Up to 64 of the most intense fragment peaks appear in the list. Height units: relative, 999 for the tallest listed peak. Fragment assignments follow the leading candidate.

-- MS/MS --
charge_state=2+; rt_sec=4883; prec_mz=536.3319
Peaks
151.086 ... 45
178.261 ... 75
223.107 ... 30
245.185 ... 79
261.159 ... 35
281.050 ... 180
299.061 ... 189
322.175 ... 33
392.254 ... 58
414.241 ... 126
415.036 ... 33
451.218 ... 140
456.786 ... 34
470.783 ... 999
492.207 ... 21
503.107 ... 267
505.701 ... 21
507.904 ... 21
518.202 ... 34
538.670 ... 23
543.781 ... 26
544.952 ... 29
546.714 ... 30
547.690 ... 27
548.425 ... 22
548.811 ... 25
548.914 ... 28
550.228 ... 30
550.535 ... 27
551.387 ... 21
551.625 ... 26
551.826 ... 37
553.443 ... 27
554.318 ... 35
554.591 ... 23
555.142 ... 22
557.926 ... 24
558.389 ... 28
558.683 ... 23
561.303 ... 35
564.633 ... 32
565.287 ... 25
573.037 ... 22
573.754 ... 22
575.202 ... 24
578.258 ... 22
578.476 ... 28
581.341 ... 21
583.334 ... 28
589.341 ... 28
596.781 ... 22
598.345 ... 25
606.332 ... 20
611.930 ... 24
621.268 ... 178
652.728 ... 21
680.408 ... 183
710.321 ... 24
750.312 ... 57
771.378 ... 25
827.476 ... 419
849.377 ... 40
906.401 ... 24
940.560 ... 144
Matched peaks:
mz,ion
245.19,y(2) +LL
392.25,y(3) +F
581.34,b(5)
680.41,b(6) +V
827.48,b(7) +F
414.24,b(7)(2+)
940.56,b(8) +L
470.78,b(8)(2+)
261.16,int(FL)
ID: RPVDIVFLL
Match confidence: very strong, 99%
Formula: C52H86N12O12 | Theoretical neutral mass: 1070.6488 Da | Mass error: +0.4 ppm | Share of listed intensity explained: 46% | Bond coverage: 4 of 8 | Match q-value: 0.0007 | From protein: Collagen alpha-2(VI) chain (COL6A2, P12110) | Taxon: Homo sapiens | Observed mass: 1070.649 Da

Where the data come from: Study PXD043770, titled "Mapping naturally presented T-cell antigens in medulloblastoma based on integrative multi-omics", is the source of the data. The analysed material came from Homo sapiens. The sample: material: brain tumor tissue; clinical group: medulloblastoma; extract: HLA class I immunoprecipitation (W6/32). The peptides were analyzed without enzymatic digestion. Which instrument and fragmentation? Orbitrap Fusion Lumos and CID.